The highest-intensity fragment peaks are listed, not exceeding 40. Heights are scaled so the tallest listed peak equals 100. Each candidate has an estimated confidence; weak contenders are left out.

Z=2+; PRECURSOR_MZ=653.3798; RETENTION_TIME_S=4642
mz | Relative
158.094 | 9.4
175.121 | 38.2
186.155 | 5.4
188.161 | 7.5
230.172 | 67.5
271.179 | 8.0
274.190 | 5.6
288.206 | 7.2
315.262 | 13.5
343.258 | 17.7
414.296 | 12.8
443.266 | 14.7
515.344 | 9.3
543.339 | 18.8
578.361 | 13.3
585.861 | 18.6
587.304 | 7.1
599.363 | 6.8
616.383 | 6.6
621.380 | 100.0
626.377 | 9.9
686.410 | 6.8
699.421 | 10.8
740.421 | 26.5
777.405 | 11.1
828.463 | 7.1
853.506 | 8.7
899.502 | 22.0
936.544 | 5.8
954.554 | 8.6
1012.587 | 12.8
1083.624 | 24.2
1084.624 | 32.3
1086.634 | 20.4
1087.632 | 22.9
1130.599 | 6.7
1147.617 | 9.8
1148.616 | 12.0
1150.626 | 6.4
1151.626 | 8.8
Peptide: [TMT6plex]-LAEM[Oxidation]NLTLR, confident
Calculated monoisotopic mass: 1304.7325 Da
Precursor mass error: +9.6 ppm
Bonds covered: 6 of 8
From protein: Endolytic murein transglycosylase (mltG, B8FQB6)
Order taken from the database: N5-T7
Ions assigned:
  158.094 y1-NH3
  175.121 y1
  230.172 tag ion
  271.179 y2-NH3
  288.206 y2
  315.262 a1
  343.258 b1
  414.296 b2
  515.344 a3
  543.339 b3
  599.363 y5-NH3
  616.383 y5
  621.380 p-CH4SO(2+)
  626.377 b4-CH4SO
  699.421 y6-CH4SO
  740.421 b5-CH4SO
  828.463 y7-CH4SO
  853.506 b6-CH4SO
  899.502 b6-H2O
  954.554 b7-CH4SO

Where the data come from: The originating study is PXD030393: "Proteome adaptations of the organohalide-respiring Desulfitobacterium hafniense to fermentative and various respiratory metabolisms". The sample analysed here came from Desulfitobacterium hafniense DCB-2. Conditions of this sample: strain: DCB-2; material: cells; extract: OFF-Gel peptide fraction; fraction: 07. The proteins were cleaved with trypsin. The peptide ions were fragmented by HCD; the mass spectrometer was Orbitrap Fusion Lumos.